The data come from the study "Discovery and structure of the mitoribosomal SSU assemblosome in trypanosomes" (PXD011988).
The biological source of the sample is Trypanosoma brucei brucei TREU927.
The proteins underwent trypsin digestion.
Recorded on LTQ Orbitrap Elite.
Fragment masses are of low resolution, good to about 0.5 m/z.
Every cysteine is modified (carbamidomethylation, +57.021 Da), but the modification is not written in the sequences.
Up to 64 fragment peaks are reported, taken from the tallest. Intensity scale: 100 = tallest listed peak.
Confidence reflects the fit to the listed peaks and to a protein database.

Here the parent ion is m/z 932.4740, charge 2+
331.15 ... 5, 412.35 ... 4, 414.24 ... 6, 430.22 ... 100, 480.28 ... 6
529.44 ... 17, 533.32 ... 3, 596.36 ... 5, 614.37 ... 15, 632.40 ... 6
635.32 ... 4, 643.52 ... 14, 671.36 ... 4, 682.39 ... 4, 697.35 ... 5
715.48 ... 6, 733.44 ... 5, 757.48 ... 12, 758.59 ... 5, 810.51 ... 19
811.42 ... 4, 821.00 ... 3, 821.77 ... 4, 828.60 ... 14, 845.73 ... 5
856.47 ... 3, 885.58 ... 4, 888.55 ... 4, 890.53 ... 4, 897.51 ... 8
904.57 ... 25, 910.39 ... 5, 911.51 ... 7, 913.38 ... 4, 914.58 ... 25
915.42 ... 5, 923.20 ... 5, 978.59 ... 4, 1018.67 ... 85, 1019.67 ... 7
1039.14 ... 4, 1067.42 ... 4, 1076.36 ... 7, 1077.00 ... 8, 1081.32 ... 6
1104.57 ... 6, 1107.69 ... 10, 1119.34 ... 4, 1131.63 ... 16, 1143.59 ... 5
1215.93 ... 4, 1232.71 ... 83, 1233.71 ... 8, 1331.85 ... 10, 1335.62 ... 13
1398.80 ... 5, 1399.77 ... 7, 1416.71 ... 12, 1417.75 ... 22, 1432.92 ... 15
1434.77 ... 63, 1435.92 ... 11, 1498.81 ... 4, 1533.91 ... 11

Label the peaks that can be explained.
m/z 430.22: y4
m/z 529.44: y5
m/z 643.52: y6
m/z 757.48: y7
m/z 904.57: y8
m/z 1018.67: y9
m/z 1131.63: y10
m/z 1232.71: y11
m/z 1331.85: y12
m/z 1432.92: y13
m/z 1533.91: y14
m/z 331.15: b3
m/z 533.32: b5
m/z 632.40: b6
m/z 733.44: b7
m/z 1107.69: b10
m/z 1335.62: b12
m/z 1434.77: b13
m/z 412.35: y4-18
m/z 414.24: b4-18
m/z 614.37: b6-18
m/z 715.48: b7-18
m/z 828.60: b8-18
m/z 1416.71: b13-18
m/z 1417.75: b13-17
m/z 758.59: y7+i
m/z 1019.67: y9+i
m/z 1233.71: y11+i
m/z 1435.92: b13+i

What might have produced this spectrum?
1. CGITTVTINFNNVPSAR, very high, 99%

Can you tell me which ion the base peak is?
The signal at m/z 430.22 is annotated y4: the last 4 residues (PSAR), charge 1+.

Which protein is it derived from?
Uncharacterized protein (Tb11.03.0725, Q387L0), residues 62 to 78.

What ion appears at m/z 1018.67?
At m/z 1018.67 the ion is y9, which denotes the last 9 residues (NFNNVPSAR), charge 1+.